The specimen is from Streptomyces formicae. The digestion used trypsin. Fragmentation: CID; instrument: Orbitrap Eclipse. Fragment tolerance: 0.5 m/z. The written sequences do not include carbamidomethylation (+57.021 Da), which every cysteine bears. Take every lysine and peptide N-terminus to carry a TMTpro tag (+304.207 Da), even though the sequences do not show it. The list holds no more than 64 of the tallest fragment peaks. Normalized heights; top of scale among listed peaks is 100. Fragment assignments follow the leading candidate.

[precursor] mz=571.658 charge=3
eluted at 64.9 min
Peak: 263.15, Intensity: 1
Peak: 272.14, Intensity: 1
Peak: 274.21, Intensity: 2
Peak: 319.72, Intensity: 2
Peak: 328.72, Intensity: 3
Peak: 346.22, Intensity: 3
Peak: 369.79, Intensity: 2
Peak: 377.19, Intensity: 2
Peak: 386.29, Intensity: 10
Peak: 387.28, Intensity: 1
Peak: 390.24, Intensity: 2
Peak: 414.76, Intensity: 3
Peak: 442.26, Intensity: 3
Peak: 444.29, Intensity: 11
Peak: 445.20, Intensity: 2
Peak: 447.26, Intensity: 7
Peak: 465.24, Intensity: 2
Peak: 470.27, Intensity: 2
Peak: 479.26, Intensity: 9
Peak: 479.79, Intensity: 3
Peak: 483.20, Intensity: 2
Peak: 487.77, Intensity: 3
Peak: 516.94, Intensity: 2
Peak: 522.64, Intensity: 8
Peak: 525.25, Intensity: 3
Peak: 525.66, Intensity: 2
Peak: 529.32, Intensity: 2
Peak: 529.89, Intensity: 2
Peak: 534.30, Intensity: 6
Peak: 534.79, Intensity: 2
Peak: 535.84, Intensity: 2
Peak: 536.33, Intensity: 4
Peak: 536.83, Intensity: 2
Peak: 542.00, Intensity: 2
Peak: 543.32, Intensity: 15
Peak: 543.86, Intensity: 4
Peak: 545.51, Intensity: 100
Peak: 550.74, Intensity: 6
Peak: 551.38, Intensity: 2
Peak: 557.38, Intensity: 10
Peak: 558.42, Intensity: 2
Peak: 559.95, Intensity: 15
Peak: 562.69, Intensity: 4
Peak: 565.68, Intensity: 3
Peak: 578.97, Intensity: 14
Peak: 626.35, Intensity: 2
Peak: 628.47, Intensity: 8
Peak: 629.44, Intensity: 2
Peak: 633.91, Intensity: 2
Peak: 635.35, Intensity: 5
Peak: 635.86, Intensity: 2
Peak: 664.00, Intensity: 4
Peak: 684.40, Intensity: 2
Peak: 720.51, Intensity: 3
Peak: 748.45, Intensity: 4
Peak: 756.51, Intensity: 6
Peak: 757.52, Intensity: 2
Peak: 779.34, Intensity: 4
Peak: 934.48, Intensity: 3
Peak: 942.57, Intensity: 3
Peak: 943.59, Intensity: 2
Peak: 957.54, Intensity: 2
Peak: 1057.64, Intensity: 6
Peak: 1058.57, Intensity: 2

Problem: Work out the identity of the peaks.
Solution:
- 328.72: b3 2+
- 386.29: b4 2+
- 414.76: b5 2+
- 442.26: b1
- 444.29: y4
- 445.20: y4 isotope
- 479.26: b6 2+
- 543.32: b2 or b7 2+
- 557.38: y5
- 558.42: y5 isotope
- 578.97: b8 2+
- 635.35: b9 2+
- 664.00: b10 2+
- 720.51: b11 2+
- 756.51: y7
- 757.52: y7 isotope
- 942.57: y9
- 943.59: y9 isotope
- 957.54: b6
- 1057.64: y10
- 1058.57: y10 isotope

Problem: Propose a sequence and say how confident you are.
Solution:
  HTLDGEQALGLVR: confident, 99%

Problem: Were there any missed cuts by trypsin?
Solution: Zero missed sites.

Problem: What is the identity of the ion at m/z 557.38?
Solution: The ion observed at m/z 557.38 is y5. It represents the last 5 residues (LGLVR), charge 1+.

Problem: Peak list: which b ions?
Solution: b1, b3, b4, b5, b6, b8, b9, b10 and b11.